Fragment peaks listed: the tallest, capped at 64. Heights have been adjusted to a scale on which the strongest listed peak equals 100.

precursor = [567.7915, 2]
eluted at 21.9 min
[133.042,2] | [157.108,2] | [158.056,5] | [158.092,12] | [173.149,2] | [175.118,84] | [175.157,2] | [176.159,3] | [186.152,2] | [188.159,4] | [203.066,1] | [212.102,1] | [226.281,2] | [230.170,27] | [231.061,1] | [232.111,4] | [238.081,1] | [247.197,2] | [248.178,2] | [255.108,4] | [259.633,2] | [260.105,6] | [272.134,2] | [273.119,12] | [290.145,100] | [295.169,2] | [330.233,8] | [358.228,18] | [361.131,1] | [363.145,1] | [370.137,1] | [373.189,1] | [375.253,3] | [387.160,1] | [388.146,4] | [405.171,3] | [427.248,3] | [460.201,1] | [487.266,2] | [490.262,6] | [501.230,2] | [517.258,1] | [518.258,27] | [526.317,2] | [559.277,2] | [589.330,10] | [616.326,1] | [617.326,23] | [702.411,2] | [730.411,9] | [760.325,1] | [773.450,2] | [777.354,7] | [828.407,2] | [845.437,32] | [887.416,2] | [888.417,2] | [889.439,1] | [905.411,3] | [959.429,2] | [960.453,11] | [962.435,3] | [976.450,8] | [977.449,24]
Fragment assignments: 175.12 -> y1 +R, 290.15 -> y2 +D, 405.17 -> y3 +D, 259.63 -> y4²⁺ +I, 777.35 -> y6 +C(cam)V, 358.23 -> b1 +(tmt)-Q, 518.26 -> b2 +C(cam), 617.33 -> b3 +V, 730.41 -> b4 +I, 845.44 -> b5 +D, 157.11 -> y1-H2O, 158.09 -> y1-NH3, 272.13 -> y2-H2O, 273.12 -> y2-NH3, 387.16 -> y3-H2O, 388.15 -> y3-NH3, 760.33 -> y6-NH3, 501.23 -> b2-NH3, 828.41 -> b5-NH3, 330.23 -> a1, 490.26 -> a2, 589.33 -> a3, 702.41 -> a4, 559.28 -> precursor-NH3²⁺, 203.07 -> int(DD-CO), 231.06 -> int(DD), 232.11 -> int(C(cam)V-CO), 260.11 -> int(C(cam)V), 373.19 -> int(C(cam)VI), 133.04 -> imm. C(cam), 230.17 -> whole tag
Potential peptides:
1. (tmt)-QC(cam)VIDDR | 99%
Mods: a TMT 6/10/11-plex tag on the N-terminus and carbamidomethylation on C2
Elemental formula: C43[13C]4H80N13[15N]O16S
Theoretical neutral mass: 1133.5702 Da
Error: -1.5 ppm
Share of listed intensity explained: 79%
Bond coverage: 6 of 6
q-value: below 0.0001
Organism: Homo sapiens

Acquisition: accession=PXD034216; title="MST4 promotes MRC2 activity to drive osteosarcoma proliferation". Origin (species): Homo sapiens. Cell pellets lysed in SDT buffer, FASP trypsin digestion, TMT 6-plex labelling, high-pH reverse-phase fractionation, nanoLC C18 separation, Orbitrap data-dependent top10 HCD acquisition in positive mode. Proteins were cut into peptides with trypsin. Fragmentation was carried out by HCD, with Orbitrap Fusion as the instrument.